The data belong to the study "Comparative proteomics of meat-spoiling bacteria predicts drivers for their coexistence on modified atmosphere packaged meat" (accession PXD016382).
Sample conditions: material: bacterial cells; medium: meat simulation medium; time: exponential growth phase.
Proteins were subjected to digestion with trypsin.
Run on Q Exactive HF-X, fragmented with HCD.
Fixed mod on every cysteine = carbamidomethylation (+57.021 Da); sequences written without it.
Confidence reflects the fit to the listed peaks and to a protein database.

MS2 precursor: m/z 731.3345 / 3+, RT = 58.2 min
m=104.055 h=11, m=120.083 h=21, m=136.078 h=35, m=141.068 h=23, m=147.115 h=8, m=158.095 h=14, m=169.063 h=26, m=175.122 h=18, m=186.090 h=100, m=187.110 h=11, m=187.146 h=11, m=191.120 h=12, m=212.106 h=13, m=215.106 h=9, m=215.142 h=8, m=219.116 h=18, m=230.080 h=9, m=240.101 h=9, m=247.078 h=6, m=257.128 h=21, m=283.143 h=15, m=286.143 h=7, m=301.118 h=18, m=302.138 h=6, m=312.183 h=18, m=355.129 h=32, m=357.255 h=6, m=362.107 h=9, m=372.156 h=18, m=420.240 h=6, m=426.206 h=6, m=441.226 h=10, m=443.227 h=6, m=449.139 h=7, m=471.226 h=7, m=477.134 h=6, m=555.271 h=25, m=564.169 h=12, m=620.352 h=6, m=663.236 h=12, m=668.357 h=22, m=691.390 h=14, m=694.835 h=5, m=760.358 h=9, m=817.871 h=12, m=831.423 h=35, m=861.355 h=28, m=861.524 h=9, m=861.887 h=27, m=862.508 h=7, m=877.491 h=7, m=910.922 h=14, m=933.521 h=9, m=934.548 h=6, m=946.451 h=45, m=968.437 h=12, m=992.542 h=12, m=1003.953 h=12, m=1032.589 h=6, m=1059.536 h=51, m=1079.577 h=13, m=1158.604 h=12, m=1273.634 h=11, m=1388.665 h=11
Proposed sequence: ANADVSDMDDVLDYLNEHR
Confidence: 99%
Elemental formula: C90H138N26O36S
Monoisotopic mass: 2190.9488 Da
Precursor mass error: +15.0 ppm
Bonds covered: 17 of 18
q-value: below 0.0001
Protein: Alkaline phosphatase (CKN69_12880, A0A2R8A1R6)
Position in protein: 221-239
Species: Carnobacterium divergens
Marked peaks: 186.090 -> b2 | 1059.536 -> y8 | 946.451 -> y7 | 136.078 -> immonium Y | 831.423 -> y6 | 355.129 -> b4-NH3 | 169.063 -> b2-NH3 | 555.271 -> y4 | 668.357 -> y5 | 257.128 -> b3 | 312.183 -> y2 | 301.118 -> int NAD | 372.156 -> b4 | 175.122 -> y1 | 158.095 -> a2 | 910.922 -> y15^2+ | 968.437 -> y16^2+ | 817.871 -> y13^2+ | 1003.953 -> y17^2+ | 1158.604 -> y9 | 187.110 -> int VS | 104.055 -> immonium M | 1388.665 -> y11 | 1273.634 -> y10 | 441.226 -> y3 | 760.358 -> y12^2+ | 362.107 -> int DMD | 215.106 -> int DV | 240.101 -> b3-NH3 | 449.139 -> int SDMD | 471.226 -> b5 | 286.143 -> int ADV | 302.138 -> int DVS | 247.078 -> int DM | 477.134 -> int DMDD | 694.835 -> y11^2+
Further peaks fit a co-eluting peptide: FAYSMGIASIMAAK [z=2] - 147.115 -> y1 | 219.116 -> b2 | 620.352 -> y6 | 691.390 -> y7 | 992.542 -> y10 | 1079.577 -> y11